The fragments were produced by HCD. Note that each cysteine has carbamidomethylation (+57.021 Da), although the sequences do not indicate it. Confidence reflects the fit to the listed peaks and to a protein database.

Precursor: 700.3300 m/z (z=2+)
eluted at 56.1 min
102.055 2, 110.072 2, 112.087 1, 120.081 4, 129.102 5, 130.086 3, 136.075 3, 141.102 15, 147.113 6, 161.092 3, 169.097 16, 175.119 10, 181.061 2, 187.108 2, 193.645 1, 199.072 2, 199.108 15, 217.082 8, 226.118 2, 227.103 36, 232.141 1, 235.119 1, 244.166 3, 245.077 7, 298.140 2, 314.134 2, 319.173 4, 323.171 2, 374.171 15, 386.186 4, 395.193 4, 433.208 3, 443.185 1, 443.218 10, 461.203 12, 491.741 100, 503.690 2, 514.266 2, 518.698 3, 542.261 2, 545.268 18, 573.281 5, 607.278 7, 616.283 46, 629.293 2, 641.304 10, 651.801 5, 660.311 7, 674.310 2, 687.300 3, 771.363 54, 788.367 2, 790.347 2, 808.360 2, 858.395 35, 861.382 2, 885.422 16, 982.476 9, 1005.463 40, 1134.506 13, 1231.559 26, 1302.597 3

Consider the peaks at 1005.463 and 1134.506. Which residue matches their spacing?
Observed difference: 129.043. Matching residue: glutamate (E). Residue mass: 129.043.

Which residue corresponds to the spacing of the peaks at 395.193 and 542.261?
It works out to 147.068, which fits phenylalanine (F) (residue mass 147.068).

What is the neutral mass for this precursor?
Taking the proton mass 1.00728 off the m/z and then multiplying by 2 gives 1398.645 Da.

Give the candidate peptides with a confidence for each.
PAPEFSPEPESGR
Estimated probability: 99%

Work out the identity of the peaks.
175.119: y1, 232.141: y2, 319.173: y3, 545.268: y5, 674.310: y6, 771.363: y7, 386.186: y7++, 858.395: y8, 1005.463: y9, 1134.506: y10, 1231.559: y11, 616.283: y11++, 1302.597: y12, 651.801: y12++, 169.097: b2, 395.193: b4, 542.261: b5, 629.293: b6, 607.278: y11-H2O++, 141.102: a2, 514.266: a5, 199.072: int(ES-H2O), 199.108: int(PE-CO), 217.082: int(ES), 227.103: int(PE), 298.140: int(APE), 314.134: int(SPE), 374.171: int(PEF), 461.203: int(PEFS), 687.300: int(PEFSPE), 102.055: Imm-E, 112.087: Imm-R-NH3, 120.081: Imm-F